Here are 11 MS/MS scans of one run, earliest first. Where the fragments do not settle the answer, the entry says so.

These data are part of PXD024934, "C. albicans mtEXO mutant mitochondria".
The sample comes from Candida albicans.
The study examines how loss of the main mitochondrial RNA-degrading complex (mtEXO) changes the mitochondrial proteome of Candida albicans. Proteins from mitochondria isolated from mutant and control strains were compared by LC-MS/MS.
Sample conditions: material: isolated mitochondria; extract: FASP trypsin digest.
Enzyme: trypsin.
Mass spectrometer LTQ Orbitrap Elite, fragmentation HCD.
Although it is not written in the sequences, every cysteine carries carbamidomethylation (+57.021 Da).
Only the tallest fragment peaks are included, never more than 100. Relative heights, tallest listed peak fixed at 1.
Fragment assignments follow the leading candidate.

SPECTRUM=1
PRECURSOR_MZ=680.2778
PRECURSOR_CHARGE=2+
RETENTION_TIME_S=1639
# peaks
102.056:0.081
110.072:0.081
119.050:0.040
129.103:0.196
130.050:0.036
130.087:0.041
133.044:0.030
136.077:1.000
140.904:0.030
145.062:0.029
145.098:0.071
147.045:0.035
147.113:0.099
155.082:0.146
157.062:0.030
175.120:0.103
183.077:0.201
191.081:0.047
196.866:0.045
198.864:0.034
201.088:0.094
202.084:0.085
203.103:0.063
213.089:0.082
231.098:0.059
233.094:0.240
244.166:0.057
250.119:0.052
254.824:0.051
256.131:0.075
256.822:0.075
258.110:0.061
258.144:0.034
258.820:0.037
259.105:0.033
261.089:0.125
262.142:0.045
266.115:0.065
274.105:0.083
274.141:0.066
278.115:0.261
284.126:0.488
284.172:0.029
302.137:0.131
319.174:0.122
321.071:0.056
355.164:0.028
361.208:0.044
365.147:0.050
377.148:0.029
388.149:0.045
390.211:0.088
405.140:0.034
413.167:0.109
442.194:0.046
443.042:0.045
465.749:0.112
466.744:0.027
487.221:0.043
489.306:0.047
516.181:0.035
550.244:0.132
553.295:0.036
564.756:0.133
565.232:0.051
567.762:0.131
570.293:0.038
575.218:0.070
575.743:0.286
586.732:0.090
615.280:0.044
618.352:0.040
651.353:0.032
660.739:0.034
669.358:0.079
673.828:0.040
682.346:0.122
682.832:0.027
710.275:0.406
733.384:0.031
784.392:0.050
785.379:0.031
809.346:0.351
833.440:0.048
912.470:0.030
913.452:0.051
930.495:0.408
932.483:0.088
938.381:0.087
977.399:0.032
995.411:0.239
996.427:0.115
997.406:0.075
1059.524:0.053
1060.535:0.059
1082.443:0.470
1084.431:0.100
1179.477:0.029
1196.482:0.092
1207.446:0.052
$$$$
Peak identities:
* 175.12 = y(1) +R
* 319.17 = y(3) +GS
* 390.21 = y(4) +A
* 550.24 = y(5) +C
* 710.28 = y(6) +C
* 809.35 = y(7) +V
* 938.38 = y(8) +E
* 995.41 = y(9) +G
* 1082.44 = y(10) +S
* 1196.48 = y(11) +N
* 278.12 = b(2) +YN
* 365.15 = b(3) +S
* 977.40 = y(9)-18
* 261.09 = b(2)-17
* 405.14 = b(4)-17
* 250.12 = a(2)
* 259.11 = int(NSG)
* 274.11 = int(SGE)
* 388.15 = int(NSGE)
* 102.06 = imm(E)
* 133.04 = imm(C(cam))
* 136.08 = imm(Y)
Shortlist:
1. YNSGEVCCAGSR	0.99
Matched intensity: 39%
Precursor neutral mass: 1358.541 Da

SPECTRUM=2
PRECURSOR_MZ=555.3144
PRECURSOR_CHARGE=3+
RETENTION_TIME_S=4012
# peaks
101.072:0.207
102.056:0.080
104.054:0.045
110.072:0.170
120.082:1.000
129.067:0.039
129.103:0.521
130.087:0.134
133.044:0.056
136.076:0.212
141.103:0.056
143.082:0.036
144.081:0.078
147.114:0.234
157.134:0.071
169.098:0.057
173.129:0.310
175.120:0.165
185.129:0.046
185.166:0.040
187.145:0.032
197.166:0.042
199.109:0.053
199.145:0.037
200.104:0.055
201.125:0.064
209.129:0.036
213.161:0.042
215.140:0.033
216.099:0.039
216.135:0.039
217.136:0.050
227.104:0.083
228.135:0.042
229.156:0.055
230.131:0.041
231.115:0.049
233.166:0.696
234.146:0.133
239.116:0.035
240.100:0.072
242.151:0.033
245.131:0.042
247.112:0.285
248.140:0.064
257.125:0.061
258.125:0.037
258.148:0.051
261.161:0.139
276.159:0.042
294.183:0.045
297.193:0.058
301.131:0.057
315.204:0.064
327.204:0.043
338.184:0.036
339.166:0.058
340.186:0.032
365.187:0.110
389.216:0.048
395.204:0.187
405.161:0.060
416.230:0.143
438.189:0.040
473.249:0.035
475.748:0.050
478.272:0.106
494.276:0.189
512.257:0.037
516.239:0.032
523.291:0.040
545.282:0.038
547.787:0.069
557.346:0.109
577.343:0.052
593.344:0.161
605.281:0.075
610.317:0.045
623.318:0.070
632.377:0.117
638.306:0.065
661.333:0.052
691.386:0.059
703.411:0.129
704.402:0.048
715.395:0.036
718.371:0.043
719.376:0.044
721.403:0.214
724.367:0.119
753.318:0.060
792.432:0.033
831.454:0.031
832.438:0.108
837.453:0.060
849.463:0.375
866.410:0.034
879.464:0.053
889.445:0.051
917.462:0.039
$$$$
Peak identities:
* 147.11 = y(1) +K
* 234.15 = y(2) +S
* 365.19 = y(3) +M
* 478.27 = y(4) +L
* 577.34 = y(5) +V
* 691.39 = y(6) +N
* 792.43 = y(7) +T
* 879.46 = y(8) +S
* 261.16 = b(2) +FI
* 557.35 = b(5) +KPA
* 129.10 = y(1)-18
* 130.09 = y(1)-17
* 216.14 = y(2)-18
* 233.17 = a(2)
* 831.45 = prec^2+
* 297.19 = int(KPA)
* 327.20 = int(NVL)
* 102.06 = imm(E)
* 104.05 = imm(M)
* 120.08 = imm(F)
Shortlist:
1. FIKPAPESTNVLMSK at M+2	0.90
Matched intensity: 37%
Precursor neutral mass: 1662.921 Da (M+2 peak)

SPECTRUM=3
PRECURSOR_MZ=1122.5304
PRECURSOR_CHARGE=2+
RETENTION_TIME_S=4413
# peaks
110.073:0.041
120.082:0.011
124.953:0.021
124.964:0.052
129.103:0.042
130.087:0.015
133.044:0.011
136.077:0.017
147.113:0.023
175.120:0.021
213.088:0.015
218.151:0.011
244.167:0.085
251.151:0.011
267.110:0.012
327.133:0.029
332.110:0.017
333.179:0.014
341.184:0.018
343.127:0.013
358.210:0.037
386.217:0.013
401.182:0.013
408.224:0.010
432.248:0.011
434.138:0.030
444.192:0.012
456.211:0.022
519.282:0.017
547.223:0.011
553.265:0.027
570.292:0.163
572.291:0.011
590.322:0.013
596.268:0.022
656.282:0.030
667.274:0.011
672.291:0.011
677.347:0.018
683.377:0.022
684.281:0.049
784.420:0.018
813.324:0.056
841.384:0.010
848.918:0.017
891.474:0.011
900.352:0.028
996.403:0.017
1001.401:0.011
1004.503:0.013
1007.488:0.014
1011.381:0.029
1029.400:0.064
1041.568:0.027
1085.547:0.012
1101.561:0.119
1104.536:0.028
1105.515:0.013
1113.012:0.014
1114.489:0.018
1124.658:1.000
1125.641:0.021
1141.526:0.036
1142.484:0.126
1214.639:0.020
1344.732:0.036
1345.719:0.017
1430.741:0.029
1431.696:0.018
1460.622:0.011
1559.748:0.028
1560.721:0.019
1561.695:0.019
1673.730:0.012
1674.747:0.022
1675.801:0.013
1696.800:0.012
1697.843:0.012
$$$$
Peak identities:
* 147.11 = y(1) +K
* 244.17 = y(2) +P
* 358.21 = y(3) +N
* 570.29 = y(5) +PD
* 683.38 = y(6) +L
* 784.42 = y(7) +T
* 1004.50 = y(9) +GY
* 1101.56 = y(10) +P
* 1214.64 = y(11) +I
* 1559.75 = y(14) +ESE
* 848.92 = y(15)^2+ +H
* 434.14 = b(4)
* 547.22 = b(5) +I
* 684.28 = b(6) +H
* 813.32 = b(7) +E
* 900.35 = b(8) +S
* 1029.40 = b(9) +E
* 1142.48 = b(10) +I
* 129.10 = y(1)-18
* 130.09 = y(1)-17
* 341.18 = y(3)-17
* 456.21 = y(4)-17
* 553.27 = y(5)-17
* 1011.38 = b(9)-18
* 656.28 = a(6)
* 1001.40 = a(9)
* 1114.49 = a(10)
* 1113.01 = prec-18^2+
* 327.13 = int(PDN)
* 110.07 = imm(H)
* 133.04 = imm(C(cam))
* 136.08 = imm(Y)
Shortlist:
1. SGECIHESEIPGYTLPDNPK at M+1	0.99
Matched intensity: 41%
Precursor neutral mass: 2243.046 Da (M+1 peak)

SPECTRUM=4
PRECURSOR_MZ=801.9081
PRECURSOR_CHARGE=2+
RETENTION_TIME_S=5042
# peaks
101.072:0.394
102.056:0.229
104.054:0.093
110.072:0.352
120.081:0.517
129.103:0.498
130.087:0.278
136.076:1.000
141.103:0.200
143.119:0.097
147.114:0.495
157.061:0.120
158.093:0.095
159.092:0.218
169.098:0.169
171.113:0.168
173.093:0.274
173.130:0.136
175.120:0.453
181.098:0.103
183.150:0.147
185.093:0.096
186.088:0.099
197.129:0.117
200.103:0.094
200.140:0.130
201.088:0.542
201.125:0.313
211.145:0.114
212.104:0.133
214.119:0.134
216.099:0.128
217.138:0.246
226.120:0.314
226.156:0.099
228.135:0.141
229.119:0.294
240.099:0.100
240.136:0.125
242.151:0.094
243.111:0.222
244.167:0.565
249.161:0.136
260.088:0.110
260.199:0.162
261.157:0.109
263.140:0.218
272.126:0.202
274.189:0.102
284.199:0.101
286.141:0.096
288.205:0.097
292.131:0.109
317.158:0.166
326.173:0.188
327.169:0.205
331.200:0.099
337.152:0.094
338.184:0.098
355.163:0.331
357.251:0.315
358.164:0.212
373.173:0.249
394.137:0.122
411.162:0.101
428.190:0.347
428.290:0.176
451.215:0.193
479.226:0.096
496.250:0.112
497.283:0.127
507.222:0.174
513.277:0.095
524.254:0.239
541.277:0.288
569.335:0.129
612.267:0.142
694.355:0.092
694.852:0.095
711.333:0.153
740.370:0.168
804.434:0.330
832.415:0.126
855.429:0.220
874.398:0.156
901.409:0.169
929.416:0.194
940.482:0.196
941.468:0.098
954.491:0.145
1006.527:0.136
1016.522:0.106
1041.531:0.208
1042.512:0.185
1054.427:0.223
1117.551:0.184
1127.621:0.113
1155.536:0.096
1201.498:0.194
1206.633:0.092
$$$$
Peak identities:
* 147.11 = y(1) +K
* 244.17 = y(2) +P
* 569.34 = y(5) +PID
* 855.43 = y(8) +N[Deamidated]GN
* 954.49 = y(9) +V
* 1117.55 = y(10) +Y
* 229.12 = b(2) +ID
* 286.14 = b(3) +G
* 373.17 = b(4) +S
* 129.10 = y(1)-18
* 130.09 = y(1)-17
* 226.16 = y(2)-18
* 355.16 = b(4)-18
* 201.13 = a(2)
* 260.09 = int(DGS)
* 272.13 = int(VN[Deamidated]G)
* 326.17 = int(PID)
* 136.08 = imm(Y)
Shortlist:
1. IDGSIYVN[Deamidated]GNPIDPK	0.85
2. IDGSIYVNGN[Deamidated]PIDPK	0.10
Same sequence; the site is what is uncertain.
Matched intensity: 28%
Precursor neutral mass: 1601.802 Da

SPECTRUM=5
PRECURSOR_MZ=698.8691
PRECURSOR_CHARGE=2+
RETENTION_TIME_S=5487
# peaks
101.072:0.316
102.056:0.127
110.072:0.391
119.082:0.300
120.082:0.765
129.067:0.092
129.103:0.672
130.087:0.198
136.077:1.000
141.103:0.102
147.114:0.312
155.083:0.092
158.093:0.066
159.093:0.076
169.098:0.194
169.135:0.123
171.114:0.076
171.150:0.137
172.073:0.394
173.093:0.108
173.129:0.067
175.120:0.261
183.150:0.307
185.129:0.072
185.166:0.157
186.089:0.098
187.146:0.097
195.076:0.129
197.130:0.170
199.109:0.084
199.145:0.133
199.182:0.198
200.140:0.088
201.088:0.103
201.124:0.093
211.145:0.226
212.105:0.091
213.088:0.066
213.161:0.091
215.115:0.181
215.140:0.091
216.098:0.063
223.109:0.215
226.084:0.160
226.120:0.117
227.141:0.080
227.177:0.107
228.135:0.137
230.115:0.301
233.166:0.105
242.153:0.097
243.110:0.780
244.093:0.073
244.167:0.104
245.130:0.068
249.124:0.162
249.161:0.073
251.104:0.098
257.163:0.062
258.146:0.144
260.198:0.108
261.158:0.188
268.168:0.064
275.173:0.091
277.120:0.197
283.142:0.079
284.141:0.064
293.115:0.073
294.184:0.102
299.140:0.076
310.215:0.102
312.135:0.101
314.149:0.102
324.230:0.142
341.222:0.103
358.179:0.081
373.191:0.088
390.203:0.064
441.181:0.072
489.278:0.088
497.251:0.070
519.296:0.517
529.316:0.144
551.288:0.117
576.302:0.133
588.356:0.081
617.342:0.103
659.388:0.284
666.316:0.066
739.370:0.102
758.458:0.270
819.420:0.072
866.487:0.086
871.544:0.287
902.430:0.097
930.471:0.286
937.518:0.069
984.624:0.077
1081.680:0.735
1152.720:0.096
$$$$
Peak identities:
* 147.11 = y(1) +K
* 275.17 = y(2) +Q
* 519.30 = y(4) +PF
* 866.49 = y(7) +SFL
* 937.52 = y(8) +A
* 230.12 = b(2) +TQ
* 129.10 = y(1)-18
* 130.09 = y(1)-17
* 257.16 = y(2)-18
* 258.15 = y(2)-17
* 212.11 = b(2)-18
* 213.09 = b(2)-17
* 101.07 = imm(Q)
* 120.08 = imm(F)
Shortlist:
1. TQQTASFLPFQK at M+1	0.90
Matched intensity: 22%
Precursor neutral mass: 1395.724 Da (M+1 peak)

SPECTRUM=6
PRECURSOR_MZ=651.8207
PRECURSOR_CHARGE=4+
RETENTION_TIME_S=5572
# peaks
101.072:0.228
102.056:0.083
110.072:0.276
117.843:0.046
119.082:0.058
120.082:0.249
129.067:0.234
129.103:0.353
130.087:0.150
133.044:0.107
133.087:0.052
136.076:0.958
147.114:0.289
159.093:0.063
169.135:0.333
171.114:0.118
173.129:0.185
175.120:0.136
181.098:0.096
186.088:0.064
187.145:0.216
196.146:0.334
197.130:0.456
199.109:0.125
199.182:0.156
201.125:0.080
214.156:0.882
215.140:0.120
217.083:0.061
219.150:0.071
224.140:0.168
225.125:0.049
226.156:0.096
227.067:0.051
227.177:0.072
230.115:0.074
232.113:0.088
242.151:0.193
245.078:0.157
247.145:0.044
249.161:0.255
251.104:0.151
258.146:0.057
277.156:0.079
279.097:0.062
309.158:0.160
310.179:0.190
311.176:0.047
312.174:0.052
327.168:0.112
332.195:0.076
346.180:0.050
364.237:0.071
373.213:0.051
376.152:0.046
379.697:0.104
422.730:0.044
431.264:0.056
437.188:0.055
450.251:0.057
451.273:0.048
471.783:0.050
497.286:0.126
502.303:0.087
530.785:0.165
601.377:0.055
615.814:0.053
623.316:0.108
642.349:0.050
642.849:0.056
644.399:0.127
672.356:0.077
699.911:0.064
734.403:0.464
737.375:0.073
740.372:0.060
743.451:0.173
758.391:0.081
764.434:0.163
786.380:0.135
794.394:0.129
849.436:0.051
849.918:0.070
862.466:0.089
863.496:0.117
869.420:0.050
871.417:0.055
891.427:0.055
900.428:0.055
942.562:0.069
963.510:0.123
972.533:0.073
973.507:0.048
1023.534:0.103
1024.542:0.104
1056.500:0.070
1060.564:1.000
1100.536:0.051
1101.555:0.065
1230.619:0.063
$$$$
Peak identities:
* 147.11 = y(1) +K
* 310.18 = y(2) +Y
* 972.53 = y(7)
* 1230.62 = y(9) +EE
* 615.81 = y(9)^2+
* 672.36 = y(10)^2+ +L
* 794.39 = y(12)^2+ +DE
* 227.18 = b(2) +IL
* 364.24 = b(3) +H
* 451.27 = b(4) +S
* 623.32 = b(6) +DG
* 786.38 = b(7) +Y
* 129.10 = y(1)-18
* 130.09 = y(1)-17
* 900.43 = y(14)-17^2+
* 869.42 = b(8)-18
* 199.18 = a(2)
* 758.39 = a(7)
* 101.07 = imm(Q)
* 102.06 = imm(E)
* 110.07 = imm(H)
* 120.08 = imm(F)
* 136.08 = imm(Y)
Shortlist:
1. ILHSDGYTQDELEEYRPFVYK at M+2	0.98
Matched intensity: 28%
Precursor neutral mass: 2603.254 Da (M+2 peak)

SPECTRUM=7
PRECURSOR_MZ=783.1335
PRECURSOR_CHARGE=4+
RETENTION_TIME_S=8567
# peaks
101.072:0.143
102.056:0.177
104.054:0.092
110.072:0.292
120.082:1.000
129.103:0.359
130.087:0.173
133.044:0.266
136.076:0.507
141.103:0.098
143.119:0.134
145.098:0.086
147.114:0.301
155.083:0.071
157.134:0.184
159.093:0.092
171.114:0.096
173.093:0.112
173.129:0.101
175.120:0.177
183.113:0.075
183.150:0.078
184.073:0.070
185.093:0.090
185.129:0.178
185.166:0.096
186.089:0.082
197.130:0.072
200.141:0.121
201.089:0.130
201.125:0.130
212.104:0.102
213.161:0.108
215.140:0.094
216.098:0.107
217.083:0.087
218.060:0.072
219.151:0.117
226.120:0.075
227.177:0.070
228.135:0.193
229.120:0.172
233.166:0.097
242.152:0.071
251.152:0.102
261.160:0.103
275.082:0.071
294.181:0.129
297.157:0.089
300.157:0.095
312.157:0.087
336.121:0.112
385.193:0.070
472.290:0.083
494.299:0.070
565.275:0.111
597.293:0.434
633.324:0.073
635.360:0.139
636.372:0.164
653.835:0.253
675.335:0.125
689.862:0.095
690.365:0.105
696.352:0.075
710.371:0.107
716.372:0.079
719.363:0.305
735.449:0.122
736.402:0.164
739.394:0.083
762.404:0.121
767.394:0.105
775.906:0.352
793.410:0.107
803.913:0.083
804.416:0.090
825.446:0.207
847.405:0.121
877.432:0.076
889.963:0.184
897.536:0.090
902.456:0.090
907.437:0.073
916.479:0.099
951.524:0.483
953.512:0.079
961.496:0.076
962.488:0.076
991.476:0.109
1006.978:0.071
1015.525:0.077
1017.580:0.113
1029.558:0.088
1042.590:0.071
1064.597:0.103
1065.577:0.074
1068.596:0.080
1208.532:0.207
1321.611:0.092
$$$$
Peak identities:
* 147.11 = y(1) +K
* 762.40 = y(8)
* 877.43 = y(9) +D
* 991.48 = y(10) +N
* 1208.53 = y(12) +GC
* 1321.61 = y(13) +L
* 251.15 = b(2) +IH
* 597.29 = b(10)^2+
* 653.84 = b(11)^2+ +I
* 710.37 = b(12)^2+ +L
* 767.39 = b(13)^2+ +N
* 565.28 = b(14)^3+ +C
* 129.10 = y(1)-18
* 130.09 = y(1)-17
* 201.13 = y(4)-17^2+
* 719.36 = b(6)-18
* 101.07 = imm(Q)
* 110.07 = imm(H)
* 133.04 = imm(C(cam))
* 136.08 = imm(Y)
Shortlist:
1. IHYVHSNVQDILNCLLGCNDADASSALK at M+2	0.90
Matched intensity: 30%
Precursor neutral mass: 3128.505 Da (M+2 peak)

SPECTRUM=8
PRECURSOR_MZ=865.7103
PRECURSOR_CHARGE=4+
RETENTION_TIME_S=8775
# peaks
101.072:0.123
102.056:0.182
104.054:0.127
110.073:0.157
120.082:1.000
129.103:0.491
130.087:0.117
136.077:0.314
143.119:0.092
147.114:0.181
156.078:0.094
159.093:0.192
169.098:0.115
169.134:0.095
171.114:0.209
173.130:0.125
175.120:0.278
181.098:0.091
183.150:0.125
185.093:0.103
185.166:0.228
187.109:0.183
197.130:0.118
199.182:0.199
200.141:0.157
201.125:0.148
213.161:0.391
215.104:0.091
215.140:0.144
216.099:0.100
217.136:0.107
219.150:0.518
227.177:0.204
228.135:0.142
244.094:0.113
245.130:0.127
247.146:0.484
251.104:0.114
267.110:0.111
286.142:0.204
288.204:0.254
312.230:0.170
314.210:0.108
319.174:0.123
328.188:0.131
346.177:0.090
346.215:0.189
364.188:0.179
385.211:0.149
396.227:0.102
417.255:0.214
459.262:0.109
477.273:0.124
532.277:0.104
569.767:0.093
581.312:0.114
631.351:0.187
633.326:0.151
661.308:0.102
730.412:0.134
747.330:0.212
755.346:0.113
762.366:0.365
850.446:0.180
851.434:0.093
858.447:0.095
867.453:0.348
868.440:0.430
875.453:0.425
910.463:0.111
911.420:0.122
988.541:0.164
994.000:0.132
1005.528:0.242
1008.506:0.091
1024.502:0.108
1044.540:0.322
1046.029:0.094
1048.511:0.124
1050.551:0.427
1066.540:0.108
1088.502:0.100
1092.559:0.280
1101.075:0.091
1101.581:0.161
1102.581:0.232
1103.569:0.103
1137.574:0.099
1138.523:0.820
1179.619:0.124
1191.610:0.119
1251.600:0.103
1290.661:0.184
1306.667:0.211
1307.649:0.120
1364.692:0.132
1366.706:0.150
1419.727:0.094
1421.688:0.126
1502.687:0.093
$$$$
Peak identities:
* 147.11 = y(1) +K
* 1050.55 = y(9)
* 1366.71 = y(12) +TSK
* 850.45 = y(15)^2+ +SFV
* 994.00 = y(18)^2+ +SEA
* 1044.54 = y(19)^2+ +T
* 1101.08 = y(20)^2+ +L
* 1364.69 = y(25)^2+
* 247.15 = b(2) +FV
* 346.22 = b(3) +V
* 417.26 = b(4) +A
* 631.35 = b(6) +VD
* 730.41 = b(7) +V
* 129.10 = y(1)-18
* 130.09 = y(1)-17
* 581.31 = y(10)-17^2+
* 1092.56 = y(20)-17^2+
* 1307.65 = y(24)-17^2+
* 219.15 = a(2)
* 286.14 = int(AVD)
* 385.21 = int(VAVD)
* 102.06 = imm(E)
* 120.08 = imm(F)
* 1101.58 = y(20)^2+ isotope
Shortlist:
1. FVVAVDVPSTELLTSEASFVTSKPFSESDLKK at M+2	0.90
Matched intensity: 33%
Precursor neutral mass: 3458.812 Da (M+2 peak)

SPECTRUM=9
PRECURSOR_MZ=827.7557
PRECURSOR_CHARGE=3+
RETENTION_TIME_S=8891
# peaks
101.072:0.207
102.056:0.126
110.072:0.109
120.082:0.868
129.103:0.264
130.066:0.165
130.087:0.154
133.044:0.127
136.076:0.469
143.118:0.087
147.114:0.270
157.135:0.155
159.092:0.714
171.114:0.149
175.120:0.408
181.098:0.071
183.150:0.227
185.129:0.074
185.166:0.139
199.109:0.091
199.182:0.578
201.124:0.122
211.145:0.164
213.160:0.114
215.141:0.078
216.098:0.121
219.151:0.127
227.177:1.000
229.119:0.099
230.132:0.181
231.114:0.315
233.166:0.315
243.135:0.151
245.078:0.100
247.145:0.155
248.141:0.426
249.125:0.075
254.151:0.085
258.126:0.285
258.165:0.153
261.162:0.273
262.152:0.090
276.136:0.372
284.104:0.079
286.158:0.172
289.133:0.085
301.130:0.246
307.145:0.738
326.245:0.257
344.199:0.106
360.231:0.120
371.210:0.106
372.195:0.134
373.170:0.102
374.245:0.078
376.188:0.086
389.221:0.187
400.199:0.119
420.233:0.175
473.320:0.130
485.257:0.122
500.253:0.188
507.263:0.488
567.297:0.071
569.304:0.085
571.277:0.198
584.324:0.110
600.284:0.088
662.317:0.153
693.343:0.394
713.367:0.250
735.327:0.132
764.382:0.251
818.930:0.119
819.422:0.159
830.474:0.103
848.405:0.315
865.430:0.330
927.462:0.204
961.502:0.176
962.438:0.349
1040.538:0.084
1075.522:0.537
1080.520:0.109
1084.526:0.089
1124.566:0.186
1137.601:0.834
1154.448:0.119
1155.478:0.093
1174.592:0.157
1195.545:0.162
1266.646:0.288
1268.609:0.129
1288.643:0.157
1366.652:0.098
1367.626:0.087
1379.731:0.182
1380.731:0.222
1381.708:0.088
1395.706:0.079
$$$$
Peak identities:
* 147.11 = y(1) +K
* 307.15 = y(2) +C
* 420.23 = y(3) +I
* 507.26 = y(4) +S
* 693.34 = y(5) +W
* 764.38 = y(6) +A
* 865.43 = y(7) +T
* 1080.52 = y(9) +SQ
* 1195.55 = y(10) +D
* 227.18 = b(2) +LL
* 326.25 = b(3) +V
* 473.32 = b(4) +F
* 830.47 = b(7) +LDE
* 129.10 = y(1)-18
* 130.09 = y(1)-17
* 289.13 = y(2)-18
* 848.41 = y(7)-17
* 199.18 = a(2)
* 360.23 = int(LVF)
* 376.19 = int(FLD)
* 571.28 = int(PTSGLD)
* 101.07 = imm(Q)
* 102.06 = imm(E)
* 120.08 = imm(F)
* 133.04 = imm(C(cam))
* 159.09 = imm(W)
Shortlist:
1. LLVFLDEPTSGLDSQTAWSICK at M+1	0.99
Matched intensity: 39%
Precursor neutral mass: 2480.245 Da (M+1 peak)

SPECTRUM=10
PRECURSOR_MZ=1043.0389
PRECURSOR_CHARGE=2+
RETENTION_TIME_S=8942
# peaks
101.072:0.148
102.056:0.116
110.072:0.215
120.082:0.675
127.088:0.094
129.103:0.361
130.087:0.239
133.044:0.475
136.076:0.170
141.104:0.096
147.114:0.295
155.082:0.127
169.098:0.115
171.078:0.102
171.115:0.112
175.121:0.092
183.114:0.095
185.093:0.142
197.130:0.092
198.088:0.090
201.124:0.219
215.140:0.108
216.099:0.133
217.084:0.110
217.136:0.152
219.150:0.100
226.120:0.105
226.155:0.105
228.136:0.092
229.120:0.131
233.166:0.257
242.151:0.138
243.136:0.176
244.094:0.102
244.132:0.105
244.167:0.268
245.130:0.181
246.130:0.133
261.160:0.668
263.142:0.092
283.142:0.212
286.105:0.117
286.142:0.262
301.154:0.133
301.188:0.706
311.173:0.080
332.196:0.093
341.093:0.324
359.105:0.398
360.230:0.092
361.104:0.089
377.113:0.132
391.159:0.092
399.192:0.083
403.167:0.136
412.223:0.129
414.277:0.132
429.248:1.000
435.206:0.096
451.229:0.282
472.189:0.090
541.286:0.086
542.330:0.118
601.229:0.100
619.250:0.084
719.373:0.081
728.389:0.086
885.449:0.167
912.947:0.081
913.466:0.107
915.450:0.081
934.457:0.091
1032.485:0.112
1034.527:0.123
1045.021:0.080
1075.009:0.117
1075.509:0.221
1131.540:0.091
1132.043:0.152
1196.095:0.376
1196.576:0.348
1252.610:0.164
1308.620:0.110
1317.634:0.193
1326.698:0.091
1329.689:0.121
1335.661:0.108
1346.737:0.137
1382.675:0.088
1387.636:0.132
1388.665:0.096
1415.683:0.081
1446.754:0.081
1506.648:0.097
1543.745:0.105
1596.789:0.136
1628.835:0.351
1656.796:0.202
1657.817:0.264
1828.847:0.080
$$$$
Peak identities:
* 147.11 = y(1) +K
* 332.20 = y(3) +AN
* 429.25 = y(4) +P
* 542.33 = y(5) +I
* 1596.79 = y(14)
* 912.95 = y(16)^2+ +VE
* 261.16 = b(2) +LF
* 360.23 = b(3) +V
* 1415.68 = b(12)
* 1543.75 = b(13) +Q
* 1656.80 = b(14) +I
* 129.10 = y(1)-18
* 130.09 = y(1)-17
* 244.13 = y(2)-17
* 412.22 = y(4)-17
* 233.17 = a(2)
* 1628.84 = a(14)
* 1034.53 = prec-17^2+
* 283.14 = int(PAN)
* 391.16 = int(ENF)
* 101.07 = imm(Q)
* 102.06 = imm(E)
* 120.08 = imm(F)
Shortlist:
1. LFVENFENSLLSQIPANK and a sodium ion in place of a proton (+21.982 Da), position not fixed by the fragments	0.40
Precursor neutral mass: 2084.063 Da

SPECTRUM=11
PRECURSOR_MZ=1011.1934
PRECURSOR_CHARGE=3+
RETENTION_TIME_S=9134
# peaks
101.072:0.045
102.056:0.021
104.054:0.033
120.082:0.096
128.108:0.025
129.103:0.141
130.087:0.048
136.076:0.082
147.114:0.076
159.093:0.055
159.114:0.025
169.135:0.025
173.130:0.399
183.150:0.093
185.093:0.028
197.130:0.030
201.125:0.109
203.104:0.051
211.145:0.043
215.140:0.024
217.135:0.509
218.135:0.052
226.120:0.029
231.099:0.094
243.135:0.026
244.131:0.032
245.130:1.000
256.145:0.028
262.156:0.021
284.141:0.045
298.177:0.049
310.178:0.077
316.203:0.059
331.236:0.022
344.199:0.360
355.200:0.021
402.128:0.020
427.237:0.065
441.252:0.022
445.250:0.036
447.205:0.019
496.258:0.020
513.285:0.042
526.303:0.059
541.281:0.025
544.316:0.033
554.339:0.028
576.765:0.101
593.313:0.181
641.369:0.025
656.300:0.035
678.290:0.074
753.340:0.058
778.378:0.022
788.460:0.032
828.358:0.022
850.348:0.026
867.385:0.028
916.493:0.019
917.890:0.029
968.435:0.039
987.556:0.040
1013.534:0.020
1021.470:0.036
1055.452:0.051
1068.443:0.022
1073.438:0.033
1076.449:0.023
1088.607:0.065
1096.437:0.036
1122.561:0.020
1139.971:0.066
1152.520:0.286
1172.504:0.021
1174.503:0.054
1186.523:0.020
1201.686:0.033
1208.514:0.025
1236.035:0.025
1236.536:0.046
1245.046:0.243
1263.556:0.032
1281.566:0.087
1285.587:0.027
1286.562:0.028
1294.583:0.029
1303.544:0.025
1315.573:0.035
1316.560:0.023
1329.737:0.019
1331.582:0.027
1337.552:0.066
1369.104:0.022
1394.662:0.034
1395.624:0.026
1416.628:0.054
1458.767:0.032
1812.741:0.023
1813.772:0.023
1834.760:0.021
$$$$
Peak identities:
* 147.11 = y(1) +K
* 331.24 = y(3) +LA
* 788.46 = y(7)
* 916.49 = y(8) +Q
* 987.56 = y(9) +A
* 1088.61 = y(10) +T
* 1201.69 = y(11) +L
* 1329.74 = y(12) +Q
* 1458.77 = y(13) +E
* 231.10 = b(2) +TE
* 1331.58 = b(12)
* 129.10 = y(1)-18
* 130.09 = y(1)-17
* 201.13 = y(2)-17
* 778.38 = b(14)-17^2+
* 203.10 = a(2)
* 101.07 = imm(Q)
* 102.06 = imm(E)
Shortlist:
1. TELDDKNSELADKIEQLTAQLNTELAK at M+1	0.85
Matched intensity: 13%
Precursor neutral mass: 3030.558 Da (M+1 peak)